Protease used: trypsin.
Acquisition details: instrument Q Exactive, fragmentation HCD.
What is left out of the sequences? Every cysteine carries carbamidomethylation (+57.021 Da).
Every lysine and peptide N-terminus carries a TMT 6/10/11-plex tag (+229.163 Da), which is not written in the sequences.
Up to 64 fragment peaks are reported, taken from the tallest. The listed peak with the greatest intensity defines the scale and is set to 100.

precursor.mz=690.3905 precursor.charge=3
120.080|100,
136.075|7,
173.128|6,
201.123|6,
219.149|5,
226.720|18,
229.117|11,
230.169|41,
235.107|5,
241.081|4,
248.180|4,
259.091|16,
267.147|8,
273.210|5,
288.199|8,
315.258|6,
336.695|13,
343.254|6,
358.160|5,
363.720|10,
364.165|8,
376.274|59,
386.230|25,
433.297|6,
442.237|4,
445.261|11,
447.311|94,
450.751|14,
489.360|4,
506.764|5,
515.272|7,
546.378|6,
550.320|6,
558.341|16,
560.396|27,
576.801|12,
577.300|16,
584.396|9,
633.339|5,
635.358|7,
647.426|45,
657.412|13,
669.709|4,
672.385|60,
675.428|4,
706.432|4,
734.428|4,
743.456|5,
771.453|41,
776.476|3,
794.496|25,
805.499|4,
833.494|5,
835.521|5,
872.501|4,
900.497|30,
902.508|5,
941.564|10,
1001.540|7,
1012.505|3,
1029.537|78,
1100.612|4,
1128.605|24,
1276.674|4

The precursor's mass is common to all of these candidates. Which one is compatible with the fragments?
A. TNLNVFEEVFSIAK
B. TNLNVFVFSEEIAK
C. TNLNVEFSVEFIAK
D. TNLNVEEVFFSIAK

D

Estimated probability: 0.99
Interpreted peaks: 120.080 = imm(F), 447.311 = y(2), 1029.537 = b(7), 672.385 = b(4), 376.274 = y(1), 647.426 = y(4), 230.169 = intact tag, 771.453 = b(5), 900.497 = b(6), 560.396 = y(3), 794.496 = y(5), 1128.605 = b(8), 558.341 = b(3), 259.091 = int EE, 445.261 = b(2), 229.117 = int VE, 941.564 = y(6), 1001.540 = a(7), 201.123 = int SI, 173.128 = int SI-CO, 358.160 = int VEE, 235.107 = int FS, 743.456 = a(5), 241.081 = int EE-H2O, 1100.612 = a(8), 872.501 = a(6), 1012.505 = b(7)-NH3, 776.476 = y(5)-H2O